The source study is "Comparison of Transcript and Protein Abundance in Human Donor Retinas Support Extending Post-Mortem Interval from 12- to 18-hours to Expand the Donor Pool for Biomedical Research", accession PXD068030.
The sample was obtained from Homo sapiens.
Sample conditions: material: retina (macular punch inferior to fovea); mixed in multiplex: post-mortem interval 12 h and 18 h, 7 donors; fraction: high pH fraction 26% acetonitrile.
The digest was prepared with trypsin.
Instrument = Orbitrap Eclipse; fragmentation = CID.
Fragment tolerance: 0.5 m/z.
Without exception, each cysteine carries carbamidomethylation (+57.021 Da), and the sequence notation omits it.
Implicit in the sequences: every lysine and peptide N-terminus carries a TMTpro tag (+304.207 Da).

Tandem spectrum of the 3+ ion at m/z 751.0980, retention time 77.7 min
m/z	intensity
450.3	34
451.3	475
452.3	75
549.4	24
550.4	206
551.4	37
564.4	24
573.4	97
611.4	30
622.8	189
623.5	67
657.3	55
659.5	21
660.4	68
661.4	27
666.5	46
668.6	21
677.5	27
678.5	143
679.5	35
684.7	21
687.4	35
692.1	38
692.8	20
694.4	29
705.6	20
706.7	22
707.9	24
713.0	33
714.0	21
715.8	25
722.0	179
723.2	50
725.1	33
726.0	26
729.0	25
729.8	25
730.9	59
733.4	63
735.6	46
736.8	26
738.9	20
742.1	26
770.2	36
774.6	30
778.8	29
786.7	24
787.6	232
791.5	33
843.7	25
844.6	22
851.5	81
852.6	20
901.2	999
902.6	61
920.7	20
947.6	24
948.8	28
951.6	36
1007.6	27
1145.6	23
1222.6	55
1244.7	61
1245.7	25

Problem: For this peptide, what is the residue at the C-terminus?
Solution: Residue: lysine (K).

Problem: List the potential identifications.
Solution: INELQNEVSELQVK
Match confidence: 0.99
Alternative assignments: none

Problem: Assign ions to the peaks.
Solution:
451.3  y1
452.3  y1 isotope
550.4  y2
551.4  y2 isotope
573.4  b7^2
622.8  b8^2
660.4  y3-H2O
678.5  y3
679.5  y3 isotope
722.0  b10-H2O^2
787.6  b11^2
791.5  y4
851.5  b12^2 or y12-H2O^2
901.2  b13^2
920.7  y5
1007.6  y6
1145.6  b7
1244.7  b8
1245.7  b8 isotope